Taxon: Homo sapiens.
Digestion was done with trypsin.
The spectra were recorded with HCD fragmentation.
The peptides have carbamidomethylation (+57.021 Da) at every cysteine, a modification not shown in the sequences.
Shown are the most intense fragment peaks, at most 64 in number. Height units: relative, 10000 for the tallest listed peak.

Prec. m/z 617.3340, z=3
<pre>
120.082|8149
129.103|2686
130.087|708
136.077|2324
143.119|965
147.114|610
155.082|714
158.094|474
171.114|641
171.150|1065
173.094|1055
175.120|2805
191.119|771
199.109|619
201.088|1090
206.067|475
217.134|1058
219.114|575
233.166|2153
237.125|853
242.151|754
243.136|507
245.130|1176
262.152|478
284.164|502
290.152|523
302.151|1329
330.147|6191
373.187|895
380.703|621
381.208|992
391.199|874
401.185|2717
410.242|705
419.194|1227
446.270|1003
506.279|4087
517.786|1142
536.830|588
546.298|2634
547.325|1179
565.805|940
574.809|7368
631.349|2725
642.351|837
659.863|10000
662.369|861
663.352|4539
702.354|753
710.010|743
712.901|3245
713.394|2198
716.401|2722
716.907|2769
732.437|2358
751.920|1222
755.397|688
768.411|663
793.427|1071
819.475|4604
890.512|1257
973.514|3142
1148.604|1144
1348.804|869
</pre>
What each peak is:
* 175.120 = y1+
* 446.270 = y4+
* 547.325 = y5+
* 732.437 = y7+
* 819.475 = y8+
* 410.242 = y8++
* 890.512 = y9+
* 517.786 = y11++
* 546.298 = y12++
* 1148.604 = y13+
* 574.809 = y13++
* 631.349 = y14++
* 659.863 = y15++
* 716.401 = y16++
* 751.920 = y17++
* 201.088 = b2+
* 419.194 = b4+
* 158.094 = y1-NH3+
* 565.805 = y13-H2O++
* 330.147 = b3-H2O+
* 401.185 = b4-H2O+
* 173.094 = a2+
* 391.199 = a4+
* 143.119 = internal IG-CO
* 171.114 = internal IG
* 191.119 = internal AF-CO
* 219.114 = internal AF
* 242.151 = internal AIG
* 290.152 = internal AFA
* 120.082 = immonium F
* 716.907 = y16++ iso1
Proposed peptide: EAFAIGLGGGSASGKTTVAR
Probability correct: 99%
Precursor error: +5.8 ppm
Taxon: Homo sapiens
Observed mass: 1848.980 Da
Order taken from the database: E1-A2, G10-S11, G14-K15, T17-A19